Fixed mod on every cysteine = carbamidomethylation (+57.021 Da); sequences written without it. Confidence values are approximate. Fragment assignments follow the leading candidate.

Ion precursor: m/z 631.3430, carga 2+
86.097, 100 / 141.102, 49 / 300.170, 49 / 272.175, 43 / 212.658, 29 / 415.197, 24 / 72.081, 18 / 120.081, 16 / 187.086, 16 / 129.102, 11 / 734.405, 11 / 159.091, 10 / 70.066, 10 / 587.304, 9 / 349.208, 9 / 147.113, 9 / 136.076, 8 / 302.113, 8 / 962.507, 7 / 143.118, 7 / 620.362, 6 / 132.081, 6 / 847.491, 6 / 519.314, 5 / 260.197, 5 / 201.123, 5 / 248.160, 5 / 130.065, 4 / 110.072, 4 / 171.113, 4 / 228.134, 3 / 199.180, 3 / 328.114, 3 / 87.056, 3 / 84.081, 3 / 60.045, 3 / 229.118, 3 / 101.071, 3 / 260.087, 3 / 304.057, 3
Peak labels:
mz,ion
147.113,y1
248.160,y2
349.208,y3
519.314,y5
620.362,y6
734.405,y7
847.491,y8
962.507,y9
300.170,b2
415.197,b3
129.102,y1-H2O
272.175,a2
143.118,GL-CO internal
171.113,GL internal
201.123,DL-CO internal
228.134,LN internal
229.118,DL internal
302.113,WD internal
84.081,imm(K-NH3)
86.097,imm(L/I)
87.056,imm(N)
159.091,imm(W)
Best hit: LWDLNTGLTTK - firm, 99%
PTMs: none
Theoretical neutral mass: 1260.6714 Da
Share of listed intensity explained: 63%
Backbone bonds with an ion: 8 of 10
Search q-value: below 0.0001
Measured neutral mass: 1260.671 Da

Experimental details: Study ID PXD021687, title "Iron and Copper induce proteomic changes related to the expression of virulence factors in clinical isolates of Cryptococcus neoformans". Sample: Cryptococcus neoformans VNI. Cells were broken by bead beating in lysis buffer and the cytoplasmic extract was cleaned on a concentrator gel. Proteins were reduced, alkylated and digested in-gel with trypsin. Label-free nanoLC-MS/MS was run on an EASY-nLC1000 with a Q Exactive HF. Recorded for this sample: strain: clinical isolate 2807 (VNI); material: cytoplasmic protein extract of yeast cells; medium: minimal medium. The peptides result from digestion with trypsin. Measurements were performed with Q Exactive HF as the instrument.